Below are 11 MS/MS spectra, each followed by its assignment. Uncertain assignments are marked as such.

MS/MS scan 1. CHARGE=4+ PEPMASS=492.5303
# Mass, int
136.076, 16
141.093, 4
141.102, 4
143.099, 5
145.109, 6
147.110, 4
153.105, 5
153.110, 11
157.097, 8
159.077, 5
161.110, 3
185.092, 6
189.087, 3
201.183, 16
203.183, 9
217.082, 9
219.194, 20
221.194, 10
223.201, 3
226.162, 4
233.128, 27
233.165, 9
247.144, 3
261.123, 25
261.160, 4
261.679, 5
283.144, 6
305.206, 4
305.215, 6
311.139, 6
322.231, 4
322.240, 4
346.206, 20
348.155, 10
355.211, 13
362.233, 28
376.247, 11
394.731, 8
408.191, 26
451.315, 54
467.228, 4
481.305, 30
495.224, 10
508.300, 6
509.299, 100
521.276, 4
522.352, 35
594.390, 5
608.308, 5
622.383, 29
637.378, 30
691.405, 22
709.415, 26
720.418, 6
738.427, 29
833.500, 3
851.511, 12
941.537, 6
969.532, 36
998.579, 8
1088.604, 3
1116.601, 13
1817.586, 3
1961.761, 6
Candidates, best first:
* [iTRAQ8plex]-GFISPYFITDAK[iTRAQ8plex] [firm, 99%]
Explained intensity: 77%
Residues whose order the peaks leave open: P5-Y6
Explained peaks:
- imm(Y), 136.08
- int SP-CO, 157.10
- int SP, 185.09
- int TD-CO, 189.09
- int TD, 217.08
- y1(2+), 226.16
- int PY-CO, 233.13
- int FI-CO, 233.17
- int PY, 261.12
- int FI, 261.16
- y2(2+), 261.68
- int YF-CO, 283.14
- intact tag, 305.22
- int YF, 311.14
- int SPY, 348.16
- b1, 362.23
- int PYF, 408.19
- y1, 451.32
- a2, 481.31
- int SPYF, 495.22
- b2, 509.30
- int PYFI, 521.28
- y2, 522.35
- a3, 594.39
- b3, 622.38
- y3, 637.38
- b4-H2O, 691.41
- b4, 709.42
- y4-H2O, 720.42
- y4, 738.43
- y5-H2O, 833.50
- y5, 851.51
- a6, 941.54
- b6, 969.53
- y6, 998.58
- a7, 1088.60
- b7, 1116.60

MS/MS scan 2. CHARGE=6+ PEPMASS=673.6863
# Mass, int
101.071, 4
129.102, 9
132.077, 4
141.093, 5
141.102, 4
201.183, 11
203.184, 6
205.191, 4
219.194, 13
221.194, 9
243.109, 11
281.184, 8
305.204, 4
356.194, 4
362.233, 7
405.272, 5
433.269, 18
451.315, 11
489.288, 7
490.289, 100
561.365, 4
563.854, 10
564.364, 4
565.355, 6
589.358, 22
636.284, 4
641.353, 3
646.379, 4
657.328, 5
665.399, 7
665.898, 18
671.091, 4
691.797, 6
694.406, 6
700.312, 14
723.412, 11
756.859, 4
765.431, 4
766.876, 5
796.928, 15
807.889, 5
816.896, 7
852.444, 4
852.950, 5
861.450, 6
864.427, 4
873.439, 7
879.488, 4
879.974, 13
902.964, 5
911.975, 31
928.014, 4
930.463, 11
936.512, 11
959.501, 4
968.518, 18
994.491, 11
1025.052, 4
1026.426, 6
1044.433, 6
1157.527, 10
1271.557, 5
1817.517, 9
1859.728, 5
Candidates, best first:
* [iTRAQ8plex]-GAGVGGGNDEREQTLNQLLTEM[Oxidation]DGFK[iTRAQ8plex]ENK[iTRAQ8plex] picked at isotope +1 [firm, 98%]
Explained intensity: 68%
Residues whose order the peaks leave open: G6-T14, G24-F25
Explained peaks:
- imm(Q), 101.07
- int NQ, 243.11
- int LNQ, 356.19
- b1, 362.23
- a2, 405.27
- b2, 433.27
- y1, 451.32
- b3, 490.29
- a4, 561.37
- y4(2+), 563.85
- y4(2+) 13C, 564.36
- y2, 565.36
- b4, 589.36
- b5, 646.38
- y6(2+), 665.90
- y3, 694.41
- y7(2+), 723.41
- y8(2+), 796.93
- b14-H2O(2+), 807.89
- b14(2+), 816.90
- y9-H2O(2+), 852.44
- y9-H2O(2+) 13C, 852.95
- y9(2+), 861.45
- b15-H2O(2+), 864.43
- b15(2+), 873.44
- y10-CH4SO(2+), 879.97
- y10-H2O(2+), 902.96
- y10(2+), 911.98
- b16(2+), 930.46
- y11-CH4SO(2+), 936.51
- y11-H2O(2+), 959.50
- y11(2+), 968.52
- b17(2+), 994.49
- y12(2+), 1025.05

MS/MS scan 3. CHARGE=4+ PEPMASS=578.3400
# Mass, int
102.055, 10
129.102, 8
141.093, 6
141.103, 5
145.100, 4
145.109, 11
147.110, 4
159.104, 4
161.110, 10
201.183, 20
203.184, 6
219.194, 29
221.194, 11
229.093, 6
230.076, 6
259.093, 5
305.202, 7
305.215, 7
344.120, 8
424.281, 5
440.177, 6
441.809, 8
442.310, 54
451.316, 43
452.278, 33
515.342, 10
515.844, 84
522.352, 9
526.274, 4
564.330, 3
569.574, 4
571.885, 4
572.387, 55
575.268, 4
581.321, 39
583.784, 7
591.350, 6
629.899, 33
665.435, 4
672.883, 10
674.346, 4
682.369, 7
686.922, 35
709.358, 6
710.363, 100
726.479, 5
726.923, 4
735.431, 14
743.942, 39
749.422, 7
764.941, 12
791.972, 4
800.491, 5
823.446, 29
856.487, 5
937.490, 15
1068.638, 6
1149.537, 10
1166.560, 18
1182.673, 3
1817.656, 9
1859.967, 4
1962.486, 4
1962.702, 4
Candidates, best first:
* [iTRAQ8plex]-FEELNNDLFK[iTRAQ8plex]K[iTRAQ8plex] picked at isotope +1 [firm, 99%]
Explained intensity: 71%
Residues whose order the peaks leave open: none
Explained peaks:
- imm(E), 102.06
- int NN, 229.09
- int ND, 230.08
- int EE, 259.09
- intact tag, 305.22
- int NND, 344.12
- a1, 424.28
- y2(2+), 442.31
- y1, 451.32
- b1, 452.28
- y3(2+), 515.84
- y4(2+), 572.39
- b2, 581.32
- y5(2+), 629.90
- a3, 682.37
- y6(2+), 686.92
- b3, 710.36
- y7-NH3(2+), 735.43
- y7(2+), 743.94
- y8-NH3(2+), 791.97
- y8(2+), 800.49
- b4, 823.45
- y9-NH3(2+), 856.49
- b5, 937.49
- b7-NH3, 1149.54
- b7, 1166.56

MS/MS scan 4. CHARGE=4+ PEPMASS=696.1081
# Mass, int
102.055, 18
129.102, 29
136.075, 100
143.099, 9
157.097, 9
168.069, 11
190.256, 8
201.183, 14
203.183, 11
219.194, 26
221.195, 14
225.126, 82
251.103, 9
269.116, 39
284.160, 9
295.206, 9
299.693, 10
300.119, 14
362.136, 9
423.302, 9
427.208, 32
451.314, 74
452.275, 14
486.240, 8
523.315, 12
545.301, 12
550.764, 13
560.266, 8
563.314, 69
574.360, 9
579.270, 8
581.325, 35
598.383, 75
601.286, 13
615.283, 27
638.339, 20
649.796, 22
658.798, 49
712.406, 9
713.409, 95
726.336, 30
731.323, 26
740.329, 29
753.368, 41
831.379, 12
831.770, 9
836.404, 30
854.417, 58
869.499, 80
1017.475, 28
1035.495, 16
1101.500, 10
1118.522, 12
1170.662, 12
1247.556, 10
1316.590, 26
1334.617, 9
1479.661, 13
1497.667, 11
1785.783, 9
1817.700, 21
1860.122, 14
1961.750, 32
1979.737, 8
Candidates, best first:
* [iTRAQ8plex]-FADDTYTESYISTIGVDFK[iTRAQ8plex] picked at isotope +1 [firm, 99%]
Explained intensity: 49%
Residues whose order the peaks leave open: S9-Y10, S12-I14, G15-V16
Explained peaks:
- imm(E), 102.06
- int GV-CO, 129.10
- imm(Y), 136.08
- int GV, 157.10
- int SY, 251.10
- y2(2+), 299.69
- y1, 451.31
- b1, 452.28
- b2, 523.32
- y2, 598.38
- b3, 638.34
- y3, 713.41
- b4, 753.37
- b5-H2O, 836.40
- b5, 854.42
- y5, 869.50
- b6, 1017.48
- b7, 1118.52
- y8, 1170.66
- b8, 1247.56
- b9-H2O, 1316.59
- b10-H2O, 1479.66
- b10, 1497.67

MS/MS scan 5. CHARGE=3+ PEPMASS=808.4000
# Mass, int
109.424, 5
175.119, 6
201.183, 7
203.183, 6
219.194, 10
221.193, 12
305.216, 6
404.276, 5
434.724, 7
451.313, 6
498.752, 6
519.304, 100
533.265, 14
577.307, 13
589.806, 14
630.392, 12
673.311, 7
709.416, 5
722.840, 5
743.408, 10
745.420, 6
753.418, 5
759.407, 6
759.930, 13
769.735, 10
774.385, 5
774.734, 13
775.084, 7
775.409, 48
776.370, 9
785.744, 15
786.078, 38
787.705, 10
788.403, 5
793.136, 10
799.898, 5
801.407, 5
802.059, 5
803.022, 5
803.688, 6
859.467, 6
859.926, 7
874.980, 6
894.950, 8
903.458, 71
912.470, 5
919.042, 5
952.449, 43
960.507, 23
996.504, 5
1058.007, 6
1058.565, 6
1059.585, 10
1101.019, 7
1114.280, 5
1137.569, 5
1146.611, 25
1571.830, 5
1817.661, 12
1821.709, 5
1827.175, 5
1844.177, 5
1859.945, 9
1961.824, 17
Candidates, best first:
* [iTRAQ8plex]-VDPHDQS[Phospho]ISVTNDGATILR picked at isotope +1 [firm, 99%]
Explained intensity: 55%
Residues whose order the peaks leave open: P3-H4, S7-I8, G14-L18
Explained peaks:
- y1, 175.12
- intact tag, 305.22
- b1, 404.28
- b5(2+), 434.72
- b6(2+), 498.75
- b2, 519.30
- b7-H3PO4(2+), 533.27
- b8-H3PO4(2+), 589.81
- y6, 630.39
- b9-H2O(2+), 673.31
- b10-H2O(2+), 722.84
- y7, 745.42
- b4, 753.42
- prec-H3PO4(3+), 775.41
- prec-H2O(3+), 802.06
- y8, 859.47
- y17-H3PO4(2+), 903.46
- y17(2+), 952.45
- y9, 960.51
- b6, 996.50
- y10, 1059.59
- y11, 1146.61

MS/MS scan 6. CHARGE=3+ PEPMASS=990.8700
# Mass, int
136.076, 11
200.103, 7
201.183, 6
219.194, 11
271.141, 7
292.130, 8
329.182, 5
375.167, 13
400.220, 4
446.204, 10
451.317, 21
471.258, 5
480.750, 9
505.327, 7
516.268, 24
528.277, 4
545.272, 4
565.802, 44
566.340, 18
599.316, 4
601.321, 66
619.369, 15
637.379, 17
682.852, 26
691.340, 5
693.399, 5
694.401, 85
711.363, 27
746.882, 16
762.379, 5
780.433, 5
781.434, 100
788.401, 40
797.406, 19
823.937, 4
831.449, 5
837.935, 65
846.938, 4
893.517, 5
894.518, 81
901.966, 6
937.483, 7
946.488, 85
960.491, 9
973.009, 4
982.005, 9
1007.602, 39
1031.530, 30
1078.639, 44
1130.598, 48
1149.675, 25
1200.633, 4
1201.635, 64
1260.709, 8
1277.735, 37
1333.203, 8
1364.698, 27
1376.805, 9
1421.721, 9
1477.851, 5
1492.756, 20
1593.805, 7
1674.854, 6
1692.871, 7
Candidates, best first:
* [iTRAQ8plex]-SINPDEAVAYGATVQAAILSGADK[iTRAQ8plex] picked at isotope +1 [firm, 99%]
Explained intensity: 59%
Residues whose order the peaks leave open: S1-I2, P4-D5
Explained peaks:
- imm(Y), 136.08
- int QA, 200.10
- int QAA, 271.14
- int AYG, 292.13
- int TVQ, 329.18
- int ATVQ, 400.22
- y1, 451.32
- b2, 505.33
- y2, 566.34
- b3, 619.37
- y3, 637.38
- y4, 694.40
- y5, 781.43
- b5, 831.45
- y6, 894.52
- b6, 960.49
- y7, 1007.60
- b7, 1031.53
- y8, 1078.64
- b8, 1130.60
- y9, 1149.68
- b9, 1201.64
- y10-NH3, 1260.71
- y10, 1277.74
- b10, 1364.70
- y11, 1376.81
- b11, 1421.72
- y12, 1477.85
- b12, 1492.76
- b13, 1593.81
- b14-H2O, 1674.85
- b14, 1692.87

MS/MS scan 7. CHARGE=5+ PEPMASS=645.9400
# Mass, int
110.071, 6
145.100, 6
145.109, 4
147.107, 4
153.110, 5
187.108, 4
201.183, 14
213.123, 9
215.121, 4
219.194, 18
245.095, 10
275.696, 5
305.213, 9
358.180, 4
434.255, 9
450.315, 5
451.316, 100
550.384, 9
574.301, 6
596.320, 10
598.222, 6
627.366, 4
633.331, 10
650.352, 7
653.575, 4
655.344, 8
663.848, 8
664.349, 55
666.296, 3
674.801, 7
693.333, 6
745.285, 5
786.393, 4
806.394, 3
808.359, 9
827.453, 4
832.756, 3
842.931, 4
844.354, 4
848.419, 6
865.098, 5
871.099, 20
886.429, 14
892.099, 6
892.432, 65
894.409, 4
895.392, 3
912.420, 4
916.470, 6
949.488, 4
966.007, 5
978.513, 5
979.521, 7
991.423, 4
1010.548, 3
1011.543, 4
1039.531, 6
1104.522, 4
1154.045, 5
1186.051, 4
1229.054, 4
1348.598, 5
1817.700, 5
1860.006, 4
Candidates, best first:
* [iTRAQ8plex]-EGSDDSK[iTRAQ8plex]PM[Oxidation]LFVFHGGSGSDVK[iTRAQ8plex] picked at isotope +1 [fair, 80%]
* [iTRAQ8plex]-EGSDDSK[iTRAQ8plex]P[Oxidation]MLFVFHGGSGSDVK[iTRAQ8plex] picked at isotope +1 [speculative, 15%]
Explained peaks under the best match:
- imm(H), 110.07
- int PM[Oxidation], 245.10
- y2(2+), 275.70
- intact tag, 305.21
- int PM[Oxidation]L, 358.18
- b1, 434.26
- y1, 451.32
- y2, 550.38
- y9(2+), 574.30
- y15(3+), 633.33
- b7-H2O(2+), 655.34
- b7(2+), 664.35
- b4, 693.33
- b9(2+), 786.39
- b5, 808.36
- y13(2+), 827.45
- b10(2+), 842.93
- b20(3+), 892.43
- b6, 895.39
- b11(2+), 916.47
- y15(2+), 949.49
- b12(2+), 966.01
- y8, 1010.55
- y8 13C, 1011.54
- b13(2+), 1039.53

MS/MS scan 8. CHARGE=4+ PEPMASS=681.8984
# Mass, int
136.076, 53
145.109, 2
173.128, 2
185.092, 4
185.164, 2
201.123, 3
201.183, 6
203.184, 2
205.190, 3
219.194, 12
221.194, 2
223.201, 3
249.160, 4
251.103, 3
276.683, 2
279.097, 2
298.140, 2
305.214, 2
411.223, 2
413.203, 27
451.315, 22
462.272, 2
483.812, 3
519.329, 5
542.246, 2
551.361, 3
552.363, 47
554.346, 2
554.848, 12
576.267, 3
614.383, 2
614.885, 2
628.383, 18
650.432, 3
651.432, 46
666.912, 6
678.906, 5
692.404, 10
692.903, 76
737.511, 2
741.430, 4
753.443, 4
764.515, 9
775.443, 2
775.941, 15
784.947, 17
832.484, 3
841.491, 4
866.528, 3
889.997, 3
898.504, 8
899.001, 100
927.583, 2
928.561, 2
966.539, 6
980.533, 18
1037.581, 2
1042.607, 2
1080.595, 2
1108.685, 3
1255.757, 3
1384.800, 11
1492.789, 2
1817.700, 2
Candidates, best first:
* [iTRAQ8plex]-K[iTRAQ8plex]TQAAFEPSLDYIVTK[iTRAQ8plex] picked at isotope +1 [firm, 99%]
Explained intensity: 83%
Residues whose order the peaks leave open: T2-Q3
Explained peaks:
- imm(Y), 136.08
- int SL-CO, 173.13
- int PS, 185.09
- int SL, 201.12
- int DY-CO, 251.10
- y2(2+), 276.68
- int DY, 279.10
- intact tag, 305.21
- int PSLD, 413.20
- y1, 451.32
- b3(2+), 483.81
- b4(2+), 519.33
- y2, 552.36
- b5(2+), 554.85
- int PSLDY, 576.27
- b6(2+), 628.38
- y3, 651.43
- b7(2+), 692.90
- b1, 737.51
- b8(2+), 741.43
- y4, 764.52
- b9-H2O(2+), 775.94
- b9(2+), 784.95
- b10-H2O(2+), 832.48
- b10(2+), 841.49
- b11-H2O(2+), 890.00
- b11(2+), 899.00
- y5, 927.58
- b12(2+), 980.53
- y6, 1042.61
- b5, 1108.69
- b6, 1255.76
- b7, 1384.80

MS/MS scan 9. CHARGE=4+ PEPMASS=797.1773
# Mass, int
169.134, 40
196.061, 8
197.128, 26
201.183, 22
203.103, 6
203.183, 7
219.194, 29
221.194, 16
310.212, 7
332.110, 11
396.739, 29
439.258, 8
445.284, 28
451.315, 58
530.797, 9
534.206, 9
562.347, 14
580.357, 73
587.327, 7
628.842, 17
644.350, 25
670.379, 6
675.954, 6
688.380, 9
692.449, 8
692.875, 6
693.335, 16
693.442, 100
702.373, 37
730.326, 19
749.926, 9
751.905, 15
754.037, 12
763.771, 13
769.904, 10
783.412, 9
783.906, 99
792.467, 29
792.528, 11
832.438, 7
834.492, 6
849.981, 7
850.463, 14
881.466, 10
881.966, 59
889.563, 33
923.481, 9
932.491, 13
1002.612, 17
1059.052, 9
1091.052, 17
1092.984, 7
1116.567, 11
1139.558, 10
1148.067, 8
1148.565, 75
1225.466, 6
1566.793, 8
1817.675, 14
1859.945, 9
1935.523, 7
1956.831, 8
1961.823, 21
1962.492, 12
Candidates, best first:
* [iTRAQ8plex]-M[Oxidation]DQK[iTRAQ8plex]EFYPVTTTDDPVLEK[iTRAQ8plex] picked at isotope +1 [firm, 99%]
Explained intensity: 60%
Residues whose order the peaks leave open: M1-E5, T11-D13, P15-V16
Explained peaks:
- int PV-CO, 169.13
- int PV, 197.13
- int TT, 203.10
- int PVL, 310.21
- int TDD, 332.11
- int PVLE, 439.26
- y5(2+), 445.28
- y1, 451.32
- y2-H2O, 562.35
- y2, 580.36
- b5(2+), 628.84
- y3, 693.44
- b6(2+), 702.37
- b7(2+), 783.91
- b8(2+), 832.44
- b9(2+), 881.97
- y5, 889.56
- b10-H2O(2+), 923.48
- b10(2+), 932.49
- b13(2+), 1091.05
- b14-H2O(2+), 1139.56
- b14(2+), 1148.57
- b7, 1566.79

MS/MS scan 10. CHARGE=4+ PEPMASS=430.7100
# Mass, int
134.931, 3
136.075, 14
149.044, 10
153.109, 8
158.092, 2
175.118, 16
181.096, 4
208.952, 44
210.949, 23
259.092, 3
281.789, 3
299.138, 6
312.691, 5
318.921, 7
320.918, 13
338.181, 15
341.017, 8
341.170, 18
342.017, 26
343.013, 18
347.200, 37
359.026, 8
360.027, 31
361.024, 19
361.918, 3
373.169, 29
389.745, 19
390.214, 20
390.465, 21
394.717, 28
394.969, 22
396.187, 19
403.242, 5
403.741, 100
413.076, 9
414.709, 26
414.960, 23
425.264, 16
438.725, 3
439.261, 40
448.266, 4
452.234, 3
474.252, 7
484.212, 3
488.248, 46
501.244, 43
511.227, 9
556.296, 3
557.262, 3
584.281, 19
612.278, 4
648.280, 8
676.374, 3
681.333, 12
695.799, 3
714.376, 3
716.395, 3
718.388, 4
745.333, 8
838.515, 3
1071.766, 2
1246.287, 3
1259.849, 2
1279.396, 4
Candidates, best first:
* [iTRAQ8plex]-YRS[Phospho]LAPM[Oxidation]YYR [firm, 99%]
Explained intensity: 52%
Residues whose order the peaks leave open: Y1-R2, L4-A5
Explained peaks:
- imm(Y), 136.08
- y1-NH3, 158.09
- y1, 175.12
- b2(2+), 312.69
- y2, 338.18
- y5-CH4SO(2+), 341.17
- b3-H3PO4(2+), 347.20
- y5(2+), 373.17
- b3(2+), 396.19
- b4-H3PO4(2+), 403.74
- prec-CH4SO(4+), 414.71
- prec-CH4SO(4+) 13C, 414.96
- b5-H3PO4(2+), 439.26
- y3-NH3, 484.21
- b5(2+), 488.25
- y3, 501.24
- y4-CH4SO, 584.28
- y4, 648.28
- y5-CH4SO, 681.33
- y5, 745.33

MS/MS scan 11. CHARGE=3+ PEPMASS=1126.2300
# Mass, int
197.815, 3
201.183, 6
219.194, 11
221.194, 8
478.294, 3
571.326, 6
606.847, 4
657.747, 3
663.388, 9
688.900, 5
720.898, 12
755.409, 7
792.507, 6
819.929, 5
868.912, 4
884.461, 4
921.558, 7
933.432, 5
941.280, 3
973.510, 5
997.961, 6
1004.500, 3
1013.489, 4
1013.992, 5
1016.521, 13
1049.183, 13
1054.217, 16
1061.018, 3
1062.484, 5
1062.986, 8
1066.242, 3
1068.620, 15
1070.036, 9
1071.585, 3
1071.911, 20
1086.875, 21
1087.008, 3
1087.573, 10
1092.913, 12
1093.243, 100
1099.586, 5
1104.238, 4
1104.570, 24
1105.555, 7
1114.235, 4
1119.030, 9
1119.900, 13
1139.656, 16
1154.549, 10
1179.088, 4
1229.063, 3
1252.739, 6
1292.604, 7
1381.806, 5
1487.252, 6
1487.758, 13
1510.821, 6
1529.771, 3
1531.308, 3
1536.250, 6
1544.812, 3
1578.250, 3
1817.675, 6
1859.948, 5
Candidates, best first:
* [iTRAQ8plex]-M[Oxidation]K[iTRAQ8plex]AGEALDS[Phospho]EEEELAFEK[iTRAQ8plex]ELV picked at isotope +1 [firm, 99%]
Explained intensity: 59%
Residues whose order the peaks leave open: M1-A3, G4-E5, S9-E10, K18-V21
Explained peaks:
- b3(2+), 478.29
- b5(2+), 571.33
- b6(2+), 606.85
- b7(2+), 663.39
- b8(2+), 720.90
- b9-H3PO4(2+), 755.41
- y4, 792.51
- b10-H3PO4(2+), 819.93
- b10(2+), 868.91
- b11-H3PO4(2+), 884.46
- y5, 921.56
- b11(2+), 933.43
- b12(2+), 997.96
- b13-H3PO4(2+), 1013.49
- b13-H3PO4(2+) 13C, 1013.99
- b13(2+), 1062.48
- b13(2+) 13C, 1062.99
- y6, 1068.62
- b14-H3PO4(2+), 1070.04
- prec-H3PO4(3+), 1093.24
- prec-CH4SO(3+), 1104.57
- b15-H3PO4(2+), 1105.56
- b14(2+), 1119.03
- prec-H2O(3+), 1119.90
- y7, 1139.66
- b15(2+), 1154.55
- b16-H3PO4(2+), 1179.09
- y8, 1252.74
- b17(2+), 1292.60
- y9, 1381.81
- y10, 1510.82

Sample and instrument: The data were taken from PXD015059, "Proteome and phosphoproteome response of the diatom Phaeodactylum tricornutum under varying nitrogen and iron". Sample: Phaeodactylum tricornutum. Which instrument? LTQ Orbitrap Velos.